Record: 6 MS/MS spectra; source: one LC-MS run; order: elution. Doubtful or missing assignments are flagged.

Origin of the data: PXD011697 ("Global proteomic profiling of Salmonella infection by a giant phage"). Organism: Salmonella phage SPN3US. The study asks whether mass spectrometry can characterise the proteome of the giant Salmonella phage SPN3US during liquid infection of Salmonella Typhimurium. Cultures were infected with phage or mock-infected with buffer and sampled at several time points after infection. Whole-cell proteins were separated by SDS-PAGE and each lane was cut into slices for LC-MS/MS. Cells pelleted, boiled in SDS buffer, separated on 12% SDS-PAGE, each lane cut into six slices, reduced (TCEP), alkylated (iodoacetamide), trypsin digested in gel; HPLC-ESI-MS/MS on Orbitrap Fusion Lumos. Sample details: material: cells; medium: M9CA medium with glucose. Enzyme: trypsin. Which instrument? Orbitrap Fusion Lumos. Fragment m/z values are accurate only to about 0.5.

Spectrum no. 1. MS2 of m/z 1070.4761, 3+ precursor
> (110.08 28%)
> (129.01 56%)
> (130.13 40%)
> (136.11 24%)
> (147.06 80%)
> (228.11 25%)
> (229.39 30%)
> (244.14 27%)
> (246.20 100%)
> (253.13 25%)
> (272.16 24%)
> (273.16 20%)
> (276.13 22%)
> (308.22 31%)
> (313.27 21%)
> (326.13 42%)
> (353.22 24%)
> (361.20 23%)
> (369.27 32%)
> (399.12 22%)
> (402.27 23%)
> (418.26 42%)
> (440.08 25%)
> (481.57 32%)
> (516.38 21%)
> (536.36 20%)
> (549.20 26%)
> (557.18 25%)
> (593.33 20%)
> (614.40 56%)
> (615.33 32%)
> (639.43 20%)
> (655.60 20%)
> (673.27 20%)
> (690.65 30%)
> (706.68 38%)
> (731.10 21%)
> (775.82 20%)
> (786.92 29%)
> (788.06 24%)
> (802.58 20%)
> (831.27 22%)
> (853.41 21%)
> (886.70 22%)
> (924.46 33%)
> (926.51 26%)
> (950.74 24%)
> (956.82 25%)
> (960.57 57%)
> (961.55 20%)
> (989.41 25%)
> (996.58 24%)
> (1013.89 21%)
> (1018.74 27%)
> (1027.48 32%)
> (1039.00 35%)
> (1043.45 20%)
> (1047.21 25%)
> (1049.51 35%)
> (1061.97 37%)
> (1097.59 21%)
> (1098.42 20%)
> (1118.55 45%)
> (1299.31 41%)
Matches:
- C[+57.0215]M[+15.9949]QM[+31.9898]AMHGVDTPIDYLNSHGTSTPVGDVK - long shot
- C[+57.0215]M[+15.9949]QMAM[+31.9898]HGVDTPIDYLNSHGTSTPVGDVK - long shot
- C[+57.0215]MQM[+31.9898]AM[+15.9949]HGVDTPIDYLNSHGTSTPVGDVK - long shot
Precursor neutral mass: 3208.406 Da
Interpreted peaks under the best match: 110.08: imm(H); 136.11: imm(Y); 147.06: y1; 228.11: y2-H2O; 246.20: y2; 361.20: y3; 418.26: y4; 614.40: y6; 706.68: y14++; 802.58: y8; 950.74: y18++ or b26+++; 956.82: b16++; 960.57: y10; 961.55: y10 M+1; 1013.89: b17++; 1097.59: y11

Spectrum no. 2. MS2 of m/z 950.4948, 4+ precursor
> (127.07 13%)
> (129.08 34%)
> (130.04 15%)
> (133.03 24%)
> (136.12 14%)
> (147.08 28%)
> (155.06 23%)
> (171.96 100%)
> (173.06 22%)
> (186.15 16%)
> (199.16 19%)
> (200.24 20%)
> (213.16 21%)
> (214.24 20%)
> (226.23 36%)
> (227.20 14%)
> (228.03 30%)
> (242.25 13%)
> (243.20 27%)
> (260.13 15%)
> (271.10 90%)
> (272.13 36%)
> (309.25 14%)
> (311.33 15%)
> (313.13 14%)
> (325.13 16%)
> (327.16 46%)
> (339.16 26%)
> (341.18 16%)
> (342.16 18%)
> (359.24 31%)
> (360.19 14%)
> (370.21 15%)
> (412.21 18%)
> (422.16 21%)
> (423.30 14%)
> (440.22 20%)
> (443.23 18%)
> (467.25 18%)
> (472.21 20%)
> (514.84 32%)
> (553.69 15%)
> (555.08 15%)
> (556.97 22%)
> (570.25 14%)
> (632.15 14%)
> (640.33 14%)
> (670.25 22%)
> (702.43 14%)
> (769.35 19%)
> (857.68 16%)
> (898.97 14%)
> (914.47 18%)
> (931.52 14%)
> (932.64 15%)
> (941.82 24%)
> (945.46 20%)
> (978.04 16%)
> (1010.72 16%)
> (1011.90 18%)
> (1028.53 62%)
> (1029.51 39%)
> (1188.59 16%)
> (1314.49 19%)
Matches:
- GNVVNLSLGFSHPVDH[+57.0215]QLPAGITAEC[+57.0215]PTQTEIVLK - long shot
- GNVVNLSLGFSH[+57.0215]PVDHQLPAGITAEC[+57.0215]PTQTEIVLK - long shot
Precursor neutral mass: 3797.950 Da
Interpreted peaks under the best match: 129.08: y1-H2O; 147.08: y1; 155.06: b2-NH3; 171.96: b2; 260.13: y2; 271.10: b3; 341.18: y3-H2O; 342.16: y3-NH3 or a4; 359.24: y3; 370.21: b4; 467.25: b5-NH3; 472.21: y4; 514.84: y9++; 702.43: y6; 769.35: b15++ or a8; 914.47: y17++ or y8-NH3; 931.52: y8; 1028.53: y9; 1029.51: y9 M+1; 1188.59: y10

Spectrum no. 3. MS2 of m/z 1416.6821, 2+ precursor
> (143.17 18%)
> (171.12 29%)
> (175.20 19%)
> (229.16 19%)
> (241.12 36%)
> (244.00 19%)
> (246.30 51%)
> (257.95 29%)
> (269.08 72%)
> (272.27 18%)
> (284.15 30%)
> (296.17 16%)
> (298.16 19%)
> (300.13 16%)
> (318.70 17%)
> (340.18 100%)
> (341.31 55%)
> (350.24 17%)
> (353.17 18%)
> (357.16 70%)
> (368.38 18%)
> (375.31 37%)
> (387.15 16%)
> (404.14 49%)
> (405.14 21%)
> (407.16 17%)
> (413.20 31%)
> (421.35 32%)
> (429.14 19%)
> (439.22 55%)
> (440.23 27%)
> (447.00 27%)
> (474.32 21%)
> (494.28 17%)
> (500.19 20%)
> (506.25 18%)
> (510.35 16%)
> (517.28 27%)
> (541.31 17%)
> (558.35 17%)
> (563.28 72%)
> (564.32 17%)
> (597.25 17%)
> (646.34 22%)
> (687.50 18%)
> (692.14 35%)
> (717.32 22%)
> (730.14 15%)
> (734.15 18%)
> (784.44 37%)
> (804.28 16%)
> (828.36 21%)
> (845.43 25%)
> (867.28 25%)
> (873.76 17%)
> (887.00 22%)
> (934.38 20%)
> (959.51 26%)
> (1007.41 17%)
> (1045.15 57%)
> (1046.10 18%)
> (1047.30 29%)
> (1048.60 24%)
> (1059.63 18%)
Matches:
- AVIESENSAERDQLLENLQ[+0.9840]EGMEVK - very likely
Monoisotopic mass: 2831.3495 Da | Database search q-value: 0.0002 | Precursor neutral mass: 2831.350 Da
Interpreted peaks: 143.17: a2; 171.12: b2; 229.16: y2-NH3; 246.30: y2; 284.15: b3; 375.31: y3; 413.20: b4; 500.19: b5; 506.25: y4; 563.28: y5; 564.32: y5 M+1; 692.14: y6; 934.38: y8; 1048.60: y9

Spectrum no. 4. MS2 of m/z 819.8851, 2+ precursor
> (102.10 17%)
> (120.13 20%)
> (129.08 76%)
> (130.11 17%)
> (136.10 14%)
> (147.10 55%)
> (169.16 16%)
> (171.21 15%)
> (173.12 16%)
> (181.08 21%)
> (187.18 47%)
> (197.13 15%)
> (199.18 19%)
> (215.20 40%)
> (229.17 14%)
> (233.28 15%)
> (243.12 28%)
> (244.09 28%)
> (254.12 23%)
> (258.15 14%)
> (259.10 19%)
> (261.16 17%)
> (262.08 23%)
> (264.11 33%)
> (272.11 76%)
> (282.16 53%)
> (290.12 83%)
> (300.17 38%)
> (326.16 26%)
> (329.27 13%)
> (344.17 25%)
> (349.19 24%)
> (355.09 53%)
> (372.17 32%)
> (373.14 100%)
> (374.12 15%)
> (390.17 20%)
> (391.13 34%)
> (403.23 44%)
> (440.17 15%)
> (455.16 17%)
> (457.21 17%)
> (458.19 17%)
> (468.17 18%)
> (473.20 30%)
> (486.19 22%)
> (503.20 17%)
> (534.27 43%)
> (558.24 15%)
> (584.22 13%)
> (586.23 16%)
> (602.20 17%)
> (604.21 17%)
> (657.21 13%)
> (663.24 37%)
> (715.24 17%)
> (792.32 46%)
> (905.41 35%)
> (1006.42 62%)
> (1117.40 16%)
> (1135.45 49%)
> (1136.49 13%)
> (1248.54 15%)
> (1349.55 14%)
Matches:
- EC[+57.0215]TLETLEEMLE[+14.0157]K - toss-up
- EC[+57.0215]TLETLEE[+14.0157]MLEK - long shot
Precursor neutral mass: 1637.756 Da
Interpreted peaks under the best match: 102.10: a1; 129.08: y1-H2O; 147.10: y1; 262.08: a2; 272.11: b2-H2O or y2-H2O; 290.12: y2; 373.14: b3-H2O; 374.12: b3-H2O M+1; 391.13: b3; 403.23: y3; 486.19: b4-H2O; 534.27: y4; 663.24: y5; 792.32: y6; 905.41: y7; 1006.42: y8; 1135.45: y9; 1136.49: y9 M+1; 1248.54: y10; 1349.55: b11 or y11

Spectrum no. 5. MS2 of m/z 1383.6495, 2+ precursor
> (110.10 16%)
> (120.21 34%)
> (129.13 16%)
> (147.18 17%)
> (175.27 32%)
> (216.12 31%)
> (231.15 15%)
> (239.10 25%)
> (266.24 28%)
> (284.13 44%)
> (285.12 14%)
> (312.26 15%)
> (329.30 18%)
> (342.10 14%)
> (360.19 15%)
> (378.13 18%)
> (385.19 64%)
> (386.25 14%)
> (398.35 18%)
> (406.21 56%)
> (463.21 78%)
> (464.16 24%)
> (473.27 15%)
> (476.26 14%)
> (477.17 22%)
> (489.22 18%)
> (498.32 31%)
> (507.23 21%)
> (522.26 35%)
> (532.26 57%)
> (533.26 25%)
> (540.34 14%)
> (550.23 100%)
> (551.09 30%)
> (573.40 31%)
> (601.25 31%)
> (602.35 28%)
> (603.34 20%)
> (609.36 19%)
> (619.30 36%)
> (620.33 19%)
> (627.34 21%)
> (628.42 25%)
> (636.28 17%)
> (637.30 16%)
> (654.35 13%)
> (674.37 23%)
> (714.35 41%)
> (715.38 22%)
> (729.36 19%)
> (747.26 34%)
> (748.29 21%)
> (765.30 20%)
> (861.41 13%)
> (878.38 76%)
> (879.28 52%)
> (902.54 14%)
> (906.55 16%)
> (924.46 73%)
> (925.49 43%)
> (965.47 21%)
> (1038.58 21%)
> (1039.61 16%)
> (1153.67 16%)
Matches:
- [-18.0106]-EFFGSSQLSQFMDQNNPLSEITHK - likely
Precursor neutral mass: 2765.284 Da
Interpreted peaks: 110.10: imm(H); 120.21: imm(F); 129.13: y1-H2O; 147.18: y1; 231.15: a2; 284.13: y2; 378.13: a3; 385.19: y3; 386.25: y3 M+1; 406.21: b3; 463.21: b4; 464.16: b4 M+1; 498.32: y4; 522.26: a5; 532.26: b5-H2O; 533.26: b5-H2O M+1; 550.23: b5; 551.09: b5 M+1; 609.36: y5-H2O; 619.30: b6-H2O; 627.34: y5; 714.35: y6; 715.38: y6 M+1; 747.26: b7-H2O; 765.30: b7; 861.41: b8-NH3; 878.38: b8; 879.28: b8 M+1; 906.55: y8-H2O; 924.46: y8; 925.49: y8 M+1; 965.47: b9; 1038.58: y9; 1039.61: y9 M+1

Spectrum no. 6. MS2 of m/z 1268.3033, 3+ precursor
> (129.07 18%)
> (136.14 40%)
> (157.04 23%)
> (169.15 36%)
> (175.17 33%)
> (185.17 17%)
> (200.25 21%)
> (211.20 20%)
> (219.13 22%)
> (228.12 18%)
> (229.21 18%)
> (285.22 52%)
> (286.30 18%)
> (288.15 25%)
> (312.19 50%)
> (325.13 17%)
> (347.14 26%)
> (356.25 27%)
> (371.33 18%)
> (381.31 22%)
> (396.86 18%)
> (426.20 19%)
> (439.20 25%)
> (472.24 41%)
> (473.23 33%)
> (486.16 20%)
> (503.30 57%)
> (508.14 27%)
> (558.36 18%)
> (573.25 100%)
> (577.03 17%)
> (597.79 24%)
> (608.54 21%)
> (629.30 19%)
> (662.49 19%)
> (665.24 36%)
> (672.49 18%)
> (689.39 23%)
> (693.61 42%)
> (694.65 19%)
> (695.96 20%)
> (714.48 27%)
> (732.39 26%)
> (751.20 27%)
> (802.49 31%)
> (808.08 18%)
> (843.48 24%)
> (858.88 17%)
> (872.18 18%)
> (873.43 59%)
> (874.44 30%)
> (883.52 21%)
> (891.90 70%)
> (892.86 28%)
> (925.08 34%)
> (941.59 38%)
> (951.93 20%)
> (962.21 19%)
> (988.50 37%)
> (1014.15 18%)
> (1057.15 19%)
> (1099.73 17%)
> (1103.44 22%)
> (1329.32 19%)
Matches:
- GVQAM[+15.9949]LDAVIDYLPSPVDVPAINGILDDGKDTPAER, carrying a sodium ion in place of a proton (+21.982 Da) at an undetermined site - toss-up
Precursor neutral mass: 3801.888 Da
Interpreted peaks: 129.07: a2; 136.14: imm(Y); 175.17: y1; 285.22: b3; 356.25: b4; 472.24: y4; 503.30: b5; 573.25: y5; 751.20: y14++; 802.49: b8; 873.43: y8; 874.44: y8 M+1; 883.52: b9-H2O; 962.21: b18++; 988.50: y9; 1103.44: y10